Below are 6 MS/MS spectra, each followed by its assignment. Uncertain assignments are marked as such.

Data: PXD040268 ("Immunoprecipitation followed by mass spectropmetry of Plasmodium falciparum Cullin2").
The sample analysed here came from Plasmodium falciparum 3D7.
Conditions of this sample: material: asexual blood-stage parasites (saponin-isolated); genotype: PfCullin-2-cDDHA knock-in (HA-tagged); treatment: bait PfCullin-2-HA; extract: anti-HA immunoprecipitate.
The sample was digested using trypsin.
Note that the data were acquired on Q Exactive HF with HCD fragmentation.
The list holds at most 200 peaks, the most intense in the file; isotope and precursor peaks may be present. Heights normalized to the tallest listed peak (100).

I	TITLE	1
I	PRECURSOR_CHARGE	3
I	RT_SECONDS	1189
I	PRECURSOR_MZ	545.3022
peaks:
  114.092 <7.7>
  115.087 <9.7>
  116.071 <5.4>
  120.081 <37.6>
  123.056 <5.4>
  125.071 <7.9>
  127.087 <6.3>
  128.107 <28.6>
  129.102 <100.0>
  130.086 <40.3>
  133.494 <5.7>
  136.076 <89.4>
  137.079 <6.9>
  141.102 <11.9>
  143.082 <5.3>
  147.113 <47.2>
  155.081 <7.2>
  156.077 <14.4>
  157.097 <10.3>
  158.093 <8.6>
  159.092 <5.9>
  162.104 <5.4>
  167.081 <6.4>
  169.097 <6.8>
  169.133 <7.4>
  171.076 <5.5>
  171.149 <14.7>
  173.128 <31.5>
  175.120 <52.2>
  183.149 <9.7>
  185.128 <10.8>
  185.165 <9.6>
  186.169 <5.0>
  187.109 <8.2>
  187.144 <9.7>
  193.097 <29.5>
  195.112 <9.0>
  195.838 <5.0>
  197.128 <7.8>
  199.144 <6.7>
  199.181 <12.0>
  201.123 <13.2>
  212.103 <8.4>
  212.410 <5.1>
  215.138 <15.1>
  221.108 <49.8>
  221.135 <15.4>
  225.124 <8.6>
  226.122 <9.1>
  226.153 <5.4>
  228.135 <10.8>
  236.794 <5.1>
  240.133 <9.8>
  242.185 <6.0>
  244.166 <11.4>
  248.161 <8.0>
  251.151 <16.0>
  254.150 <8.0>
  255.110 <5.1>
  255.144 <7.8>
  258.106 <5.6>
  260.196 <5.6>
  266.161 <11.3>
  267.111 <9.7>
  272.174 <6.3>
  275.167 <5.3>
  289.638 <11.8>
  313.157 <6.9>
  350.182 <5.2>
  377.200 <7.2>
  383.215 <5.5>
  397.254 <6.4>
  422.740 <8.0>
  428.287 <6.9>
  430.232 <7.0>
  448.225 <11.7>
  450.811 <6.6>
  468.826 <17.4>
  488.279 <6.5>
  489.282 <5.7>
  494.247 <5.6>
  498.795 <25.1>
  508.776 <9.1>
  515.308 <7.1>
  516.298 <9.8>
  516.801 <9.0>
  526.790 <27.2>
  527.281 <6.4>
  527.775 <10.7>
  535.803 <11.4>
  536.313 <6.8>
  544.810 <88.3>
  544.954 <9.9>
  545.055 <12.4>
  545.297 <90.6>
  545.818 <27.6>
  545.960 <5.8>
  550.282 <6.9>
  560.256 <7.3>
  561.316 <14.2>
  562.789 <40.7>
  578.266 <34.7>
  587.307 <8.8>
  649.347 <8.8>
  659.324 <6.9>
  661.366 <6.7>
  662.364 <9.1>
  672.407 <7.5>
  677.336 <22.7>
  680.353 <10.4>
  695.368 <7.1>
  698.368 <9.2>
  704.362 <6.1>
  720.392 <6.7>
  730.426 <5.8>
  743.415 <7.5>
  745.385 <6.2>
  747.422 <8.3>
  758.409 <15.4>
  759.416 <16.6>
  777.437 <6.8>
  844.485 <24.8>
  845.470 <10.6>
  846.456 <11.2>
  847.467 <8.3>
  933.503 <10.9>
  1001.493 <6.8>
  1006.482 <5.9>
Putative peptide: (ac)-VAHNNVLPNVHLHK (confidence 35%) or something else (confidence 65%)
Peak identities: 114.092 a1, 129.102 y1-18, 130.086 y1-17, 147.113 y1, 185.128 a2, 195.112 b2-18, 266.161 y2-18, 289.638 b5(2+), 350.182 b3, 397.254 y3, 422.740 y7(2+), 545.297 prec(3+), 560.256 b5-18, 578.266 b5, 659.324 b6-18, 677.336 b6, 747.422 y6, 844.485 y7

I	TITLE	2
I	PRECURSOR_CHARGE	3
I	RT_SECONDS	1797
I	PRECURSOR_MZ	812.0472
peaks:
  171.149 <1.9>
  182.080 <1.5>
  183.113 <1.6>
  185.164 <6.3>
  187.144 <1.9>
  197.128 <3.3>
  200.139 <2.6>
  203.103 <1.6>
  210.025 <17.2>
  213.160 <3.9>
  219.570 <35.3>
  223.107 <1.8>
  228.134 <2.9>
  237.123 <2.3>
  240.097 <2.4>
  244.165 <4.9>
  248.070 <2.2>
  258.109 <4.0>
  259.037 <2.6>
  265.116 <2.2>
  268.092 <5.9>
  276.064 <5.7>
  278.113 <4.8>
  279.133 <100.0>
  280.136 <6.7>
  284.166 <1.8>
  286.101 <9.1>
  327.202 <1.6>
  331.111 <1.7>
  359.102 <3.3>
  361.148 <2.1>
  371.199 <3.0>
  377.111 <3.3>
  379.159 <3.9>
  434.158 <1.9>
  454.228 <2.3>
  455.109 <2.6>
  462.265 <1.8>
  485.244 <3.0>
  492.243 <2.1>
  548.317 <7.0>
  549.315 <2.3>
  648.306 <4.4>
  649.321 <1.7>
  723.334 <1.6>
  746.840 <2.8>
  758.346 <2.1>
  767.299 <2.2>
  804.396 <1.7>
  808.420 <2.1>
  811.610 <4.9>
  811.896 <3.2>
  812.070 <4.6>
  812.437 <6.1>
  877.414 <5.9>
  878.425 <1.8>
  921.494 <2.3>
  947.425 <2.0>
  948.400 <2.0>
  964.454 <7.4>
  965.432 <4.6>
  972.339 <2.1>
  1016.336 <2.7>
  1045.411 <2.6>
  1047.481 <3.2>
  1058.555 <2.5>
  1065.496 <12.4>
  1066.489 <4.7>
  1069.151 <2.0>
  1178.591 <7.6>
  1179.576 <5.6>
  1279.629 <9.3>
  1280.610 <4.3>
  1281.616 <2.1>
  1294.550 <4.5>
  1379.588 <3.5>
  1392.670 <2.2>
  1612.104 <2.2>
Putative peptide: DC(cam)TYNLSSTLTLTSTQYNSHK (confidence 99%)
Share of listed intensity explained: 21%
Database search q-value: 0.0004
Peak identities: 248.070 a2, 276.064 b2, 284.166 y2, 359.102 b3-18, 361.148 int TYN-18, 371.199 y3, 377.111 b3, 379.159 int TYN, 485.244 y4, 492.243 int TYNL, 648.306 y5, 758.346 y6-18, 767.299 b6, 877.414 y7, 878.425 y7 13C, 947.425 y8-17, 964.454 y8, 1047.481 y9-18, 1065.496 y9, 1178.591 y10, 1279.629 y11

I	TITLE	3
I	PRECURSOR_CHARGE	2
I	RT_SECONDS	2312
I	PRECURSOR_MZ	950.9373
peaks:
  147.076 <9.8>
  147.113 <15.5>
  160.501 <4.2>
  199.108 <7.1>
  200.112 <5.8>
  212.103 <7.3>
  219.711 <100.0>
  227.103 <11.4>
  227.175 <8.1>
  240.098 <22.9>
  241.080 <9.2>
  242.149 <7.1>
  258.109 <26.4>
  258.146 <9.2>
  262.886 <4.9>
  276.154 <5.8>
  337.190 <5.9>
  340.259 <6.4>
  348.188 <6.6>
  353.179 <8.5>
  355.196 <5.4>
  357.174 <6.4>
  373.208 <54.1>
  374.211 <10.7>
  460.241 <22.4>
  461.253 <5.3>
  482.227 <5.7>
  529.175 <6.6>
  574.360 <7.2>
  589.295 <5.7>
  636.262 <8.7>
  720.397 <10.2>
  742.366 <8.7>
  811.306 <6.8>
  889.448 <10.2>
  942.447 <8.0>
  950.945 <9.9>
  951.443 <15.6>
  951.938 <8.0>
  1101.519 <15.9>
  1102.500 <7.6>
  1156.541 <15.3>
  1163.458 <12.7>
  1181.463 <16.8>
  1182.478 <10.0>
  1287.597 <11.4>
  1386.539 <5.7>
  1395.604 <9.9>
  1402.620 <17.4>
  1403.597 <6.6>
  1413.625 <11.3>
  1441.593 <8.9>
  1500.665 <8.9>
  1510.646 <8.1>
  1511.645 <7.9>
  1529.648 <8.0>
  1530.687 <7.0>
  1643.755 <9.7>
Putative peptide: EQLQDMGLEDLFSPEK with a sodium ion in place of a proton (+21.982 Da) (unlocalised) (confidence 90%)
Peak identities: 147.113 y1, 199.108 int PE-28, 227.103 int PE, 240.098 b2-18, 241.080 b2-17, 242.149 int QL, 258.109 b2, 258.146 y2-18, 276.154 y2, 353.179 b3-18, 355.196 y3-18, 373.208 y3, 374.211 y3 13C, 460.241 y4, 482.227 b4-17, 589.295 y5-18, 720.397 y6, 1156.541 y10, 1163.458 b10-18, 1181.463 b10, 1287.597 y11, 1402.620 y12, 1510.646 b13-18, 1511.645 b13-18 13C, 1530.687 y13, 1643.755 y14

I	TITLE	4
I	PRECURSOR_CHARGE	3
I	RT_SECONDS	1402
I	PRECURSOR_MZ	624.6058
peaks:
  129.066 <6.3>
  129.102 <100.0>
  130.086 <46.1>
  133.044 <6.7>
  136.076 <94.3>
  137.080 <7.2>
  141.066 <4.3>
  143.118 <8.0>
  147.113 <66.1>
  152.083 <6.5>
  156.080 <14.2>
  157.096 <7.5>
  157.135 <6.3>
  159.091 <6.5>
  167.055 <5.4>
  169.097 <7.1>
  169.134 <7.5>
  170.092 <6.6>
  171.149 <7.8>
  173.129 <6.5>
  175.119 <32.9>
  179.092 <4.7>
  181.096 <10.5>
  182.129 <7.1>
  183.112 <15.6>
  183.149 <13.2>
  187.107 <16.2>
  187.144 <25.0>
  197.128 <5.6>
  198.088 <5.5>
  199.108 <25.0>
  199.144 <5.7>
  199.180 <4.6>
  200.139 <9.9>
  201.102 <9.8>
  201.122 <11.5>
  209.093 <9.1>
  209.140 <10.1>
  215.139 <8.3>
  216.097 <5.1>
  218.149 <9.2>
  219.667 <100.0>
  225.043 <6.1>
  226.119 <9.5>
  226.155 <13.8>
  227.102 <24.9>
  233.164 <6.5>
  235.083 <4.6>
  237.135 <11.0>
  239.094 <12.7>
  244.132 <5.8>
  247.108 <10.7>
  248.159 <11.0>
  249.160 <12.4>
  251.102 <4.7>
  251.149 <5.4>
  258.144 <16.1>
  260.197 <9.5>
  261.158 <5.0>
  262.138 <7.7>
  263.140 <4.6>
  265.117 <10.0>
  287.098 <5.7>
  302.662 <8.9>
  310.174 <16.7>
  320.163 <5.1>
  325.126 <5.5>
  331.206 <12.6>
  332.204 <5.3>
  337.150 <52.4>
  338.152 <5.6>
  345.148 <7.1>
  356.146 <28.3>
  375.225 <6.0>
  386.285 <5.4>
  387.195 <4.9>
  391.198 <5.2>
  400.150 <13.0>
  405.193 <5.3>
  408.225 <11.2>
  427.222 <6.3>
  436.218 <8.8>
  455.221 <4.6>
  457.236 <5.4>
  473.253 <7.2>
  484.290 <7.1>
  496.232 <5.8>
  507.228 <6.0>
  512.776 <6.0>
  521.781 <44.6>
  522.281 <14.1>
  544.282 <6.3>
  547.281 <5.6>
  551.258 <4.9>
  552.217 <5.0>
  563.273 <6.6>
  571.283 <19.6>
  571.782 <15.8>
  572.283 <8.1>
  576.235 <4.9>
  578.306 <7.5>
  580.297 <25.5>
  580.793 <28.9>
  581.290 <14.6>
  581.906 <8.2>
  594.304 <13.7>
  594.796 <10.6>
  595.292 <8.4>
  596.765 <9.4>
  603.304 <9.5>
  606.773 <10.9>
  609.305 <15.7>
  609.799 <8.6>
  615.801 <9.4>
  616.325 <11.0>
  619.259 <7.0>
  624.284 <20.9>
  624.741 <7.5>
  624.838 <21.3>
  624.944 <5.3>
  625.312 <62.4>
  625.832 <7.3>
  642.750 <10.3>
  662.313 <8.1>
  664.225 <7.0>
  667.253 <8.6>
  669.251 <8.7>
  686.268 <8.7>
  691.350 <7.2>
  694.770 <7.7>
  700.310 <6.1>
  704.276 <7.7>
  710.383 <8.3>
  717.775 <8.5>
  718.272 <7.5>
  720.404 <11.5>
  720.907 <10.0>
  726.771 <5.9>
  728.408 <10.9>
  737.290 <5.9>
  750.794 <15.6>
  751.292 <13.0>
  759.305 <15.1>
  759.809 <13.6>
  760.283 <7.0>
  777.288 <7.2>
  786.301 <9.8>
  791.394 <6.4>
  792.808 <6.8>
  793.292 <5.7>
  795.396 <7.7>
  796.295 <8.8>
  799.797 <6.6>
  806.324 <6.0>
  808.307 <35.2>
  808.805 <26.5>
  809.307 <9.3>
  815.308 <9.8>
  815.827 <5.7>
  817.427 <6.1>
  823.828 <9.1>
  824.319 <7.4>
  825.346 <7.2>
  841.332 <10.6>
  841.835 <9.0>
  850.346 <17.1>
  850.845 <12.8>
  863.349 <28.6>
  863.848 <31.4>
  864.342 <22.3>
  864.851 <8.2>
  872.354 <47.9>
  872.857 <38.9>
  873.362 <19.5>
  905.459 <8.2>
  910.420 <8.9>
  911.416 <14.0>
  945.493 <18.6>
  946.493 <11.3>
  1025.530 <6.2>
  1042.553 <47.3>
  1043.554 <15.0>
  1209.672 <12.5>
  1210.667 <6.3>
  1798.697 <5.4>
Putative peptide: no confident match

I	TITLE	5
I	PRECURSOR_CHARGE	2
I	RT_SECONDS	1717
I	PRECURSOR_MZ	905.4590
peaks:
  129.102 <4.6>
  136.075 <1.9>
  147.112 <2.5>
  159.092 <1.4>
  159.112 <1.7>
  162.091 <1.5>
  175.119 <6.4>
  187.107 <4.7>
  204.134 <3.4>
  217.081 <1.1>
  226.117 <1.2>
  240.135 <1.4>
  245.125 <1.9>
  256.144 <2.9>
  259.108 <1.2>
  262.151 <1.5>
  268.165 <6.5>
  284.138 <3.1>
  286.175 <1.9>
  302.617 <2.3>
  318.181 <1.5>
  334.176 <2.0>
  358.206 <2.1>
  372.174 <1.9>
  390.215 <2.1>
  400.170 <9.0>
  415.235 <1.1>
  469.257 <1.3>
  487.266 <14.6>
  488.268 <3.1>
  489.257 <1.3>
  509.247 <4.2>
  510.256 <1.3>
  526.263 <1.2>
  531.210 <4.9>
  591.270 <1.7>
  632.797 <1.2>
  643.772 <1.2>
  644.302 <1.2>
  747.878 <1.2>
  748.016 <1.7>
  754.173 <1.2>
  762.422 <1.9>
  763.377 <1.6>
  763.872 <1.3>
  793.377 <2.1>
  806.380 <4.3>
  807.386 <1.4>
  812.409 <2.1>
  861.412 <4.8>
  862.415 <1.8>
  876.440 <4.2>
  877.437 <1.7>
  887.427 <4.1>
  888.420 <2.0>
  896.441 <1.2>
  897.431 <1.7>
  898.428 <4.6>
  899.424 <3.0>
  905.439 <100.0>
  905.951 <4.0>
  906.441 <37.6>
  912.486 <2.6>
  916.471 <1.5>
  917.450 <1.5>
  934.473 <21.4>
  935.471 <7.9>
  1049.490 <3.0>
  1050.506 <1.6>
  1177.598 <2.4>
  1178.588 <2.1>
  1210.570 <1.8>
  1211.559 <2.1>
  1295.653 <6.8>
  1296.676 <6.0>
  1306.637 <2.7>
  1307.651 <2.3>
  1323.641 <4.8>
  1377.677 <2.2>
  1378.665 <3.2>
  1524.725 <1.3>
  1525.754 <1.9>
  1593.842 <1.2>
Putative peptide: VSVFAEKDPSQIPWGK + a sodium ion in place of a proton (+21.982 Da) (site open) (confidence 90%)
Peak identities: 129.102 y1-18, 147.112 y1, 159.092 imm(W), 159.112 a2, 187.107 b2, 204.134 y2, 268.165 b3-18, 286.175 b3, 318.181 int VFA, 334.176 int SVF, 390.215 y3, 415.235 b4-18, 469.257 y4-18, 487.266 y4, 488.268 y4 13C, 812.409 y14(2+), 898.428 b8, 899.424 b8 13C, 912.486 y8, 1049.490 y9, 1177.598 y10, 1210.570 b11, 1295.653 a12, 1306.637 y11, 1307.651 y11 13C, 1323.641 b12, 1377.677 y12

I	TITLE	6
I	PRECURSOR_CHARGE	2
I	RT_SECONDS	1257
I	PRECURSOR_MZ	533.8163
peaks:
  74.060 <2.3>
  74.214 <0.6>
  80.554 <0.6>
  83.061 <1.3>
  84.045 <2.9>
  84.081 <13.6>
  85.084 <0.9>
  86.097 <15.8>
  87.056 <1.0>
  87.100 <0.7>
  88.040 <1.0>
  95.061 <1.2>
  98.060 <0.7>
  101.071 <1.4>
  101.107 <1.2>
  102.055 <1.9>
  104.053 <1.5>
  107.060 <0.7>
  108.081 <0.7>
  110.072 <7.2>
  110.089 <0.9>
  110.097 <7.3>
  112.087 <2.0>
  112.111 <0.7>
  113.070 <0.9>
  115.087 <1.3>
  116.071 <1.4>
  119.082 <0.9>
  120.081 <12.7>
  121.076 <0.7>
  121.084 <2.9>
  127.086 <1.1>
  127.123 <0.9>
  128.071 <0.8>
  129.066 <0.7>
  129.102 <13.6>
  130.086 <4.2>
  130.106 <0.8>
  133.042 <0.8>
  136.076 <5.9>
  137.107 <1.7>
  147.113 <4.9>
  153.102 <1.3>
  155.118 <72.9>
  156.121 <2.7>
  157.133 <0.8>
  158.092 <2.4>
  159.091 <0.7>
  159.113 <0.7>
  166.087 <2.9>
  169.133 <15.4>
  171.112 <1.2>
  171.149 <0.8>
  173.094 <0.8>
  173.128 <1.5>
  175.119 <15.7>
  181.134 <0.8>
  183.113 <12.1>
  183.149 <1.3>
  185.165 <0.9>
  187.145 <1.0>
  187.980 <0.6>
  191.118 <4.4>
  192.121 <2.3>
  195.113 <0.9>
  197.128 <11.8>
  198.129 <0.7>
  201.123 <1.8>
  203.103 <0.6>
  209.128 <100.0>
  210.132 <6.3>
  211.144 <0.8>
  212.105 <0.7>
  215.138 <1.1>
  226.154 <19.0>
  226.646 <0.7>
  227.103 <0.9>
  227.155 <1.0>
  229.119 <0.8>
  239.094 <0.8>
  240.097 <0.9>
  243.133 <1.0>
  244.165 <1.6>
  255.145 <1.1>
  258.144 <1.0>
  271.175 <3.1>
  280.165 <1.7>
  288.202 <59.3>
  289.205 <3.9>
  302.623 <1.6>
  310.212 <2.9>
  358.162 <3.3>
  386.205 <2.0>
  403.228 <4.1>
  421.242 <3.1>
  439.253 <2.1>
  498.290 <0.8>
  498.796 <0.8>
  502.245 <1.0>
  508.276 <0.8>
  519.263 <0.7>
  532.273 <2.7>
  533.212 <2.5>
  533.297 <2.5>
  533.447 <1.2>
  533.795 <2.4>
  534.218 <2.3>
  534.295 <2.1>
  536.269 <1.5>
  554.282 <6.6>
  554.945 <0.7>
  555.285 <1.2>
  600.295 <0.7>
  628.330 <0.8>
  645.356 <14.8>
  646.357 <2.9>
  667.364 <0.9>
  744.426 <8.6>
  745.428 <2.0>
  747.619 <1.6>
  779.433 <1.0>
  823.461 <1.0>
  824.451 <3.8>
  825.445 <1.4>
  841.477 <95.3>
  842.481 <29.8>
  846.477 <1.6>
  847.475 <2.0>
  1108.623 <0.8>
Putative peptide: (+26)-AKPVLEDLR (confidence 80%) or something else (confidence 20%)
Peak identities: 84.045 imm(E-18), 84.081 imm(K-17), 85.084 imm(K-17) 13C, 86.097 imm(L/I), 87.100 imm(L/I) 13C, 88.040 imm(D), 98.060 b1, 101.107 imm(K), 102.055 imm(E), 112.087 imm(R-17), 158.092 y1-17, 169.133 int PV-28, 175.119 y1, 197.128 int PV, 201.123 int DL-28, 209.128 b2-17, 210.132 b2-17 13C, 215.138 int LE-28, 226.154 b2, 227.155 b2 13C, 229.119 int DL, 243.133 int LE, 271.175 y2-17, 288.202 y2, 289.205 y2 13C, 310.212 int PVL, 358.162 int LED, 386.205 y3-17, 403.228 y3, 421.242 y7(2+), 439.253 int PVLE, 554.282 int PVLED, 555.285 int PVLED 13C, 628.330 y5-17, 645.356 y5, 646.357 y5 13C, 667.364 int PVLEDL, 744.426 y6, 745.428 y6 13C, 779.433 b7, 823.461 y7-18, 824.451 y7-17, 841.477 y7, 842.481 y7 13C